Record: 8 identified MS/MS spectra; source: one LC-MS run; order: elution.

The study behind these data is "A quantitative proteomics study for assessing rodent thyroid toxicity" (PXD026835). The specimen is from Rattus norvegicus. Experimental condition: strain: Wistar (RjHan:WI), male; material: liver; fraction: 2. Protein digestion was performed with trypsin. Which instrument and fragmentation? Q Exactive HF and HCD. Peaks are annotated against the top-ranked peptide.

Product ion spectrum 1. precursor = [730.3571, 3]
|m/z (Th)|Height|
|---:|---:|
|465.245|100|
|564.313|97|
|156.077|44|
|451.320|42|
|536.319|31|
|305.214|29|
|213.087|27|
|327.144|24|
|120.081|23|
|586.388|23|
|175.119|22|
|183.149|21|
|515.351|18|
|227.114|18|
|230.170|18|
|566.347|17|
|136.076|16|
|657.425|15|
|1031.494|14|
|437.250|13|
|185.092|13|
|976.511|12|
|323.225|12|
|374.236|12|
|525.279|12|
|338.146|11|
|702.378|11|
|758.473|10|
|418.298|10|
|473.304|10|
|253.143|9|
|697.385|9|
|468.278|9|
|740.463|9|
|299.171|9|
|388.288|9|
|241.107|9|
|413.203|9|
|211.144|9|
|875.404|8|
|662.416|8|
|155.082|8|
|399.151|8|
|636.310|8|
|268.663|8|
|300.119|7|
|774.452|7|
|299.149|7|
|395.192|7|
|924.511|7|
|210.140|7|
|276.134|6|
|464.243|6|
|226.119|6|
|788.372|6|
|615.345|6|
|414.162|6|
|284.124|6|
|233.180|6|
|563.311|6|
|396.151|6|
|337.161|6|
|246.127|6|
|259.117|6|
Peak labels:
m/z 156.077: y1 +H
m/z 227.114: y2 +A
m/z 525.279: y5 +GLQ
m/z 465.245: b1 +(tmtpro)-C(cam)
m/z 564.313: b2 +V
m/z 774.452: b4 +PL
m/z 976.511: b6 +SD
m/z 337.161: y3-H2O
m/z 338.146: y3-NH3
m/z 226.119: y4-NH3 2+
m/z 636.310: y6-NH3
m/z 437.250: a1
m/z 536.319: a2
m/z 299.171: int QGL
m/z 300.119: int SDP
m/z 413.203: int PLSD
m/z 414.162: int PDSN
m/z 120.081: Imm-F
m/z 305.214: cleaved tag
Best match: (tmtpro)-C(cam)VPLSDPDSNFQGLQAH
Conf.: high, 85%

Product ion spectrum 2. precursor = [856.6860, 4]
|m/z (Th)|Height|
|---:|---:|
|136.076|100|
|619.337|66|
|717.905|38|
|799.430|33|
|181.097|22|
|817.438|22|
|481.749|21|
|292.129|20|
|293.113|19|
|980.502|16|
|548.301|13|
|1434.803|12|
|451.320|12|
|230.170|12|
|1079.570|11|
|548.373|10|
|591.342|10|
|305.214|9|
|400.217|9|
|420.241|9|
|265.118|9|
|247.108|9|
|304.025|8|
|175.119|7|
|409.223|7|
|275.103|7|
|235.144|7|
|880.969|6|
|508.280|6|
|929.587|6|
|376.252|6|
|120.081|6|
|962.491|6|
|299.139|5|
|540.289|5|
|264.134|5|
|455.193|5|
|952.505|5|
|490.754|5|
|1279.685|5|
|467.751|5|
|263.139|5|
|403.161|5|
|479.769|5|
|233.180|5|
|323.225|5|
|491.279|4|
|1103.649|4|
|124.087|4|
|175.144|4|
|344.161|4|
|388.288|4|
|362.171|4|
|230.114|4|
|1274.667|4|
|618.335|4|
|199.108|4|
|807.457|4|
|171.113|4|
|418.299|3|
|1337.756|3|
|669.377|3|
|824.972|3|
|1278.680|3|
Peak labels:
m/z 451.320: y1 +K(tmtpro)
m/z 548.373: y2 +P
m/z 929.587: y5 +PQR
m/z 1103.649: y7 +SS
m/z 1337.756: y9 +SF
m/z 669.377: y9 2+
m/z 1434.803: y10 +P
m/z 717.905: y10 2+
m/z 799.430: y11 2+ +Y
m/z 880.969: y12 2+ +Y
m/z 420.241: b1 +(tmtpro)-D
m/z 491.279: b2 +A
m/z 548.301: b3 +G
m/z 619.337: b4 +A
m/z 817.438: b6 +PT
m/z 980.502: b7 +Y
m/z 1079.570: b8 +V
m/z 962.491: b7-H2O
m/z 591.342: a4
m/z 952.505: a7
m/z 171.113: int PT-CO
m/z 181.097: int PT-H2O
m/z 199.108: int PT
m/z 235.144: int YV-CO
m/z 247.108: int TY-H2O
m/z 263.139: int YV
m/z 264.134: int YQ-CO
m/z 265.118: int TY
m/z 275.103: int YE-H2O
m/z 292.129: int YQ
m/z 293.113: int YE
m/z 344.161: int PTY-H2O
m/z 362.171: int PTY
m/z 455.193: int YQY
m/z 120.081: Imm-F
m/z 136.076: Imm-Y
m/z 305.214: cleaved tag
Best match: (tmtpro)-DAGAPTYVYEYQYYPSFSSPQRPK(tmtpro) via the M+1 peak
Conf.: very high, 99%

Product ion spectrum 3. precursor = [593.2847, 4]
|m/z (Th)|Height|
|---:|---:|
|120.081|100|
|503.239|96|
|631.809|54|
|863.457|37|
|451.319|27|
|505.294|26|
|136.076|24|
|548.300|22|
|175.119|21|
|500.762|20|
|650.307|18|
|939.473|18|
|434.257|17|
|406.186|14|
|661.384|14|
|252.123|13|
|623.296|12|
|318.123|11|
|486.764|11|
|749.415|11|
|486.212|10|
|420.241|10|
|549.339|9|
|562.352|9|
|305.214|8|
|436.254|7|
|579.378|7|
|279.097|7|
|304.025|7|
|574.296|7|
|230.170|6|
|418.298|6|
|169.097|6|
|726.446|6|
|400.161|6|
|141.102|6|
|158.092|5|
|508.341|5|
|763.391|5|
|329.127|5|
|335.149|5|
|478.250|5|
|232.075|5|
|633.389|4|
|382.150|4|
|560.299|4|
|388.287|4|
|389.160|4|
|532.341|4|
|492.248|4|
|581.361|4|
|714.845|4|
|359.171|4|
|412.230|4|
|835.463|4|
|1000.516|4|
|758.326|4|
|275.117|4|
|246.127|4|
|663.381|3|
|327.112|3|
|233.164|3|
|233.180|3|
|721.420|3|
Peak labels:
m/z 175.119: y1 +R
m/z 335.149: y2 +C(cam)
m/z 406.186: y3 +A
m/z 503.239: y4 +P
m/z 252.123: y4 2+
m/z 650.307: y5 +F
m/z 763.391: y6 +L
m/z 434.257: b1 +(tmtpro)-E
m/z 505.294: b2 +A
m/z 749.415: b4 +PF
m/z 863.457: b5 +N
m/z 1000.516: b6 +H
m/z 500.762: b6 2+
m/z 574.296: b7 2+ +F
m/z 631.809: b8 2+ +D
m/z 158.092: y1-NH3
m/z 318.123: y2-NH3
m/z 389.160: y3-NH3
m/z 486.212: y4-NH3
m/z 492.248: b6-NH3 2+
m/z 623.296: b8-NH3 2+
m/z 714.845: b10-H2O 2+
m/z 721.420: a4
m/z 835.463: a5
m/z 141.102: int AP-CO
m/z 169.097: int AP
m/z 232.075: int AC(cam)
m/z 329.127: int PAC(cam)
m/z 359.171: int PFN
m/z 400.161: int HFD
m/z 758.326: int PFNHFD
m/z 120.081: Imm-F
m/z 305.214: cleaved tag
Best match: (tmtpro)-EAPFNHFDPSC(cam)LFPAC(cam)R via the M+1 peak
Conf.: very high, 99%

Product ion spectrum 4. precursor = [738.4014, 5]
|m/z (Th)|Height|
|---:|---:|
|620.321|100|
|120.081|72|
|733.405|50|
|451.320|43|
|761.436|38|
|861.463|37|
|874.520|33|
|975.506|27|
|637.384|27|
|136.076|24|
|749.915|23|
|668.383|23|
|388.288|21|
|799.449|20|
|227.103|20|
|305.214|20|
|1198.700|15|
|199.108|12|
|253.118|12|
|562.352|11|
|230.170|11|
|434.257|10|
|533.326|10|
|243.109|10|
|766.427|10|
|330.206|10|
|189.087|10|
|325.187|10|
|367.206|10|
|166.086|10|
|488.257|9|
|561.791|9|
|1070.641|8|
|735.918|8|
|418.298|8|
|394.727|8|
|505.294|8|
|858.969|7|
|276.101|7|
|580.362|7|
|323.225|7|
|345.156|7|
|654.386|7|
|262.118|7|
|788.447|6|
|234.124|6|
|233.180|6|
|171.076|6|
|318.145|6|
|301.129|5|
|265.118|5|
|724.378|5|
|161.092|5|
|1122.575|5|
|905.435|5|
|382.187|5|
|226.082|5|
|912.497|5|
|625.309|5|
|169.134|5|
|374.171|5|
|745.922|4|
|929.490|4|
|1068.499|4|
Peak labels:
m/z 451.320: y1 +K(tmtpro)
m/z 580.362: y2 +E
m/z 637.384: y3 +G
m/z 766.427: y4 +E
m/z 929.490: y5 +Y
m/z 745.922: y7 2+ +K(tmtpro)E
m/z 858.969: y9 2+ +PE
m/z 418.298: b1 +(tmtpro)-L
m/z 533.326: b2 +D
m/z 761.436: b4 +LD
m/z 874.520: b5 +L
m/z 1070.641: b7 +PV
m/z 1198.700: b8 +Q
m/z 668.383: b9 2+ +H
m/z 749.915: b10 2+ +Y
m/z 799.449: b11 2+ +V
m/z 912.497: b13 2+ +PE
m/z 562.352: y2-H2O
m/z 199.108: int PE-CO
m/z 227.103: int PE
m/z 301.129: int HY
m/z 325.187: int PVQ
m/z 374.171: int PEF
m/z 625.309: int PVQHY
m/z 724.378: int PVQHYV
m/z 788.447: int PEK(tmtpro)E
m/z 120.081: Imm-F
m/z 136.076: Imm-Y
m/z 305.214: cleaved tag
Best match: (tmtpro)-LDLDLPVQHYVPEFPEK(tmtpro)EYEGEK(tmtpro) via the M+1 peak
Conf.: very high, 99%

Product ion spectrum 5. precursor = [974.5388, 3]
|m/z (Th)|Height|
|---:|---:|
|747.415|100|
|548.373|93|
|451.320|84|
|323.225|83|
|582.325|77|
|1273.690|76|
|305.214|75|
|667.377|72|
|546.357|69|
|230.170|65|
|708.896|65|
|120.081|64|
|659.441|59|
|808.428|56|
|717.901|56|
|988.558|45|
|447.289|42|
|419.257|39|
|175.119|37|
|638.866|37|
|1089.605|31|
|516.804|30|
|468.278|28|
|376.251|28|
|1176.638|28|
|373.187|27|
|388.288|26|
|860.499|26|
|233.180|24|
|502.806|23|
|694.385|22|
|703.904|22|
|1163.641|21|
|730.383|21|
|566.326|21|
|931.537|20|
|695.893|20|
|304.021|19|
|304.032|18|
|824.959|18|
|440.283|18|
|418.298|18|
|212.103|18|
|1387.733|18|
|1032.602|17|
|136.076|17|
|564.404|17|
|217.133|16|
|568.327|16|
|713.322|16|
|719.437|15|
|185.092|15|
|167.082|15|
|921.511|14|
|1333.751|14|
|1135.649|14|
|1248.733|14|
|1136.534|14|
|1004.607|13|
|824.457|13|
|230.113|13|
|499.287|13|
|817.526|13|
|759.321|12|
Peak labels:
m/z 175.119: y1 +R
m/z 747.415: y6
m/z 860.499: y7 +L
m/z 931.537: y8 +A
m/z 988.558: y9 +G
m/z 1089.605: y10 +T
m/z 1176.638: y11 +S
m/z 1273.690: y12 +P
m/z 1387.733: y13 +N
m/z 418.298: b1 +(tmtpro)-I
m/z 1032.602: b6
m/z 516.804: b6 2+
m/z 1163.641: b7 +M
m/z 582.325: b7 2+
m/z 638.866: b8 2+ +L
m/z 1333.751: b9 +G
m/z 667.377: b9 2+
m/z 717.901: b10 2+ +T
m/z 824.457: b12 2+ +VN
m/z 730.383: y6-NH3
m/z 708.896: b10-H2O 2+
m/z 1004.607: a6
m/z 1135.649: a7
m/z 167.082: int PS-H2O
m/z 185.092: int PS
m/z 212.103: int NP
m/z 230.113: int TGA
m/z 373.187: int PFQ
m/z 120.081: Imm-F
m/z 305.214: cleaved tag
m/z 824.959: b12 2+ isotope
Best match: (tmtpro)-IREESLMLGTVNPSTGALPFQSLR via the M+1 peak
Conf.: very high, 99%

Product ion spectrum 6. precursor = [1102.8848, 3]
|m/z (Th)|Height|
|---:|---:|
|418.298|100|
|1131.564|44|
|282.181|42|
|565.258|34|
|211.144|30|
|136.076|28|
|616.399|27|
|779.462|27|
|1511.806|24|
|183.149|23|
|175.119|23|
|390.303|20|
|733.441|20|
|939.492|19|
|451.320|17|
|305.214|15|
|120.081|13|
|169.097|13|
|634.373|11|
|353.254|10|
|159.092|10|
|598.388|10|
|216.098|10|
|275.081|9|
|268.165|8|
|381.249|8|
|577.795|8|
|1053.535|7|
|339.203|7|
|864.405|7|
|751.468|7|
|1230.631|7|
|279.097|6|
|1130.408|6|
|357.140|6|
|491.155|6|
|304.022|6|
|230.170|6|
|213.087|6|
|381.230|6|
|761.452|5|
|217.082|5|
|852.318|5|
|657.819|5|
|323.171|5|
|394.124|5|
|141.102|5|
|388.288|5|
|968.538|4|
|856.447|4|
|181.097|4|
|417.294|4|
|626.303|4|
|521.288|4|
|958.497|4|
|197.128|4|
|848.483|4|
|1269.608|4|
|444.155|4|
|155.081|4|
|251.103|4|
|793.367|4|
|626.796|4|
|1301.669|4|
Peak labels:
m/z 175.119: y1 +R
m/z 565.258: y5
m/z 793.367: y7 +LD
m/z 864.405: y8 +A
m/z 1131.564: y11 +PAV
m/z 1230.631: y12 +V
m/z 1301.669: y13 +A
m/z 1511.806: y15 +PL
m/z 418.298: b1 +(tmtpro)-L
m/z 616.399: b3 +PT
m/z 779.462: b4 +Y
m/z 939.492: b5 +C(cam)
m/z 1053.535: b6 +N
m/z 1269.608: b8 +TD
m/z 598.388: b3-H2O
m/z 761.452: b4-H2O
m/z 390.303: a1
m/z 751.468: a4
m/z 141.102: int PA-CO
m/z 169.097: int PA
m/z 183.149: int PL-CO
m/z 197.128: int VP
m/z 211.144: int PL
m/z 216.098: int NT
m/z 217.082: int TD
m/z 251.103: int DY-CO
m/z 268.165: int AVP
m/z 275.081: int C(cam)N
m/z 279.097: int DY
m/z 282.181: int PLA
m/z 339.203: int AVPA
m/z 381.249: int VPLA
m/z 394.124: int DYD
m/z 491.155: int C(cam)NTD
m/z 136.076: Imm-Y
m/z 305.214: cleaved tag
Best match: (tmtpro)-LPTYC(cam)NTDYDM(ox)VPLAVPAVALDSSTDR via the M+2 peak
Conf.: high, 90%

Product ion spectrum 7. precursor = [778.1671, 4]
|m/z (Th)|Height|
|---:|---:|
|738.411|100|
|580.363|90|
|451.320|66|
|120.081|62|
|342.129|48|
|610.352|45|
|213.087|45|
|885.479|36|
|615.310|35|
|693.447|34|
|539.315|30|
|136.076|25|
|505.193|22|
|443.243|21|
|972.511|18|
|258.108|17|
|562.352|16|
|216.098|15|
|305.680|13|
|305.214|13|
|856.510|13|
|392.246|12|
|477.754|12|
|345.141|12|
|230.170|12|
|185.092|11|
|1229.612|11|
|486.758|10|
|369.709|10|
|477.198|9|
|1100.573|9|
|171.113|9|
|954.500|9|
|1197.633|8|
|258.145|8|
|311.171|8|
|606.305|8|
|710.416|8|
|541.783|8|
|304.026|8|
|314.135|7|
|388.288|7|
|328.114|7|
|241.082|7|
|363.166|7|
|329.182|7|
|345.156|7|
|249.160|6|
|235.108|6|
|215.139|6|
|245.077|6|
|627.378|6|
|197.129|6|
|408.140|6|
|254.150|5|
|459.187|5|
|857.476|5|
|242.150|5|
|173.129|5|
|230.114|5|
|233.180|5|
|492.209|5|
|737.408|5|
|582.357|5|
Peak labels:
m/z 451.320: y1 +K(tmtpro)
m/z 580.363: y2 +E
m/z 693.447: y3 +I
m/z 856.510: y4 +Y
m/z 1197.633: y7 +PDE
m/z 392.246: b1 +(tmtpro)-S
m/z 539.315: b2 +F
m/z 610.352: b3 +A
m/z 738.411: b4 +Q
m/z 885.479: b5 +F
m/z 972.511: b6 +S
m/z 1100.573: b7 +Q
m/z 1229.612: b8 +E
m/z 562.352: y2-H2O
m/z 541.783: y6-H2O 2+
m/z 954.500: b6-H2O
m/z 582.357: a3
m/z 710.416: a4
m/z 171.113: int IG
m/z 185.092: int PD-CO
m/z 213.087: int PD
m/z 216.098: int SQ
m/z 230.114: int QE-CO
m/z 235.108: int FS
m/z 242.150: int GLA
m/z 245.077: int DE
m/z 258.108: int QE
m/z 258.145: int SLG
m/z 329.182: int GLAS
m/z 342.129: int PDE
m/z 345.141: int SQE
m/z 345.156: int QFS-H2O
m/z 363.166: int QFS
m/z 408.140: int DEY
m/z 492.209: int FSQE
m/z 505.193: int PDEY
m/z 120.081: Imm-F
m/z 136.076: Imm-Y
m/z 305.214: cleaved tag
Best match: (tmtpro)-SFAQFSQEIGLASLGAPDEYIEK(tmtpro) via the M+1 peak
Conf.: very high, 99%

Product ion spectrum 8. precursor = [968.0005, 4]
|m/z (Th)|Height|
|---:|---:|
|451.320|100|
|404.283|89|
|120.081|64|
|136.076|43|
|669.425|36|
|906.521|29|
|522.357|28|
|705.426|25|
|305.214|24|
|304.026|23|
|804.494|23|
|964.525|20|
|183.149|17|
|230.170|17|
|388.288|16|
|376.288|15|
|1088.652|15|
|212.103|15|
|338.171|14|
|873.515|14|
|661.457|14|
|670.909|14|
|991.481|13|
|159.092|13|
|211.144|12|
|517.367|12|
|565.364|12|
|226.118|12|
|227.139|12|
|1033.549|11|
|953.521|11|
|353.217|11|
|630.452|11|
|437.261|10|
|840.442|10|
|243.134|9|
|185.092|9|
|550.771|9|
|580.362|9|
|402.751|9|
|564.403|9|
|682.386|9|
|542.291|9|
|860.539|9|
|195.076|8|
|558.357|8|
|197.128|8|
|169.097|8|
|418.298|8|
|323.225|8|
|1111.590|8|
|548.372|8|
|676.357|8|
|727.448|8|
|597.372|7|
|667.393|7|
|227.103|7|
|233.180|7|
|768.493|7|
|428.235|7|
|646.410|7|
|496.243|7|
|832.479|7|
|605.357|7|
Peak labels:
m/z 451.320: y1 +K(tmtpro)
m/z 522.357: y2 +A
m/z 669.425: y3 +F
m/z 768.493: y4 +V
m/z 404.283: b1 +(tmtpro)-V
m/z 558.357: b3 +PG
m/z 705.426: b4 +F
m/z 804.494: b5 +V
m/z 964.525: b6 +C(cam)
m/z 1111.590: b7 +F
m/z 376.288: a1
m/z 197.128: int VP
m/z 212.103: int PN
m/z 120.081: Imm-F
m/z 305.214: cleaved tag
Best match: (tmtpro)-VPGFVC(cam)FLTAEDVPNSNATGLFNDETVFAK(tmtpro) via the M+1 peak
Conf.: high, 85%